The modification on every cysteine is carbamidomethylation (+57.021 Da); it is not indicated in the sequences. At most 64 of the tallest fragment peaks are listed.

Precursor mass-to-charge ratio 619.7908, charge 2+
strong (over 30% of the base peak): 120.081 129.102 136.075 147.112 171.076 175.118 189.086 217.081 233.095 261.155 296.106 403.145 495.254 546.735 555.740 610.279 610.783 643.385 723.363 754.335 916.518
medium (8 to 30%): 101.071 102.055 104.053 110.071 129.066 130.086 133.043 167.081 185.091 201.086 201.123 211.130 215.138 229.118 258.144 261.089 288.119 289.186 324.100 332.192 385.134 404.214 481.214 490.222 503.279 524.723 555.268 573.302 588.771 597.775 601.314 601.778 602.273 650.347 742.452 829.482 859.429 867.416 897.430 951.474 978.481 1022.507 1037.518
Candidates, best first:
* EMAEQFVDAAK - 0.99
Modified residues: none | Molecular formula: C53H83N13O19S | Error: +1.7 ppm | Explained intensity: 27% | Bond coverage: 7 of 10 | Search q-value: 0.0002 | From protein: D-3-phosphoglycerate dehydrogenase (LOC116306782, A0A6P8IZV0) | Residues: 302-312 | Neutral mass: 1237.567 Da | Residues the ladder does not order: A3-Q5
Identified fragments:
* 147.112 = y1
* 289.186 = y3
* 404.214 = y4
* 503.279 = y5
* 650.347 = y6
* 978.481 = y9
* 555.268 = y10++
* 261.089 = b2
* 129.102 = y1-H2O
* 130.086 = y1-NH3
* 201.123 = y2-NH3
* 102.055 = a1
* 233.095 = a2
* 610.783 = prec-H2O++
* 101.071 = immonium Q
* 104.053 = immonium M
* 120.081 = immonium F

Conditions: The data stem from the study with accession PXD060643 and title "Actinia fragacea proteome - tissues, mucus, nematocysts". Sampled organism(s): Actinia fragacea. The sample: material: nematocysts; extract: SDT buffer protein extract, trypsin digest. The sample was digested using trypsin. Measurements were performed with Q Exactive HF as the instrument.